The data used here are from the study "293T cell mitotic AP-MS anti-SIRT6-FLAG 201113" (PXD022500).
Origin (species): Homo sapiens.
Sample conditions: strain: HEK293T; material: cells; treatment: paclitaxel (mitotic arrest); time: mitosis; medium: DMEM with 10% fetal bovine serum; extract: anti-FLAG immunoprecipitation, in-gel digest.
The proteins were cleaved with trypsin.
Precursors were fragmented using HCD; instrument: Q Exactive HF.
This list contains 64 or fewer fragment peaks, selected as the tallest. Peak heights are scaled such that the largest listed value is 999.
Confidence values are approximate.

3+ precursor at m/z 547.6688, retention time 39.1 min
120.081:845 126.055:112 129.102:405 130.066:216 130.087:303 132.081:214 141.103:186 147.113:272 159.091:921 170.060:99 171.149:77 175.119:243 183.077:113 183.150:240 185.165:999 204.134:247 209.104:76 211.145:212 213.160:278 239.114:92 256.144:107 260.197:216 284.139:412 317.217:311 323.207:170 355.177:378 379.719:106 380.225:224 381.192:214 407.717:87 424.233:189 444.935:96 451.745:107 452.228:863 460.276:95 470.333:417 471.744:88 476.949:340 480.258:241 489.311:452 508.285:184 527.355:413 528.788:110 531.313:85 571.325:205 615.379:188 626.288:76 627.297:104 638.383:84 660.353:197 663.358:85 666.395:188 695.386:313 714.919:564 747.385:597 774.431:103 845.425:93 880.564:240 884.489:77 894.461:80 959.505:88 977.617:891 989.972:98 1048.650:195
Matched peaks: y1 147.11; y2 260.20; y4 470.33; y7 880.56; y8 977.62; y8++ 489.31; y9 1048.65; y11++ 666.40; y12++ 714.92; y12+++ 476.95; b2 213.16; y1-H2O 129.10; y1-NH3 130.09; a2 185.17; int. PWA 355.18; int. PPW 381.19; int. PPWA 452.23; int. VPPW 480.26; int. PPK(cam)Q 508.29; W immonium 159.09
Best candidate: IVPPWAPPK(cam)QPILK - low, 55%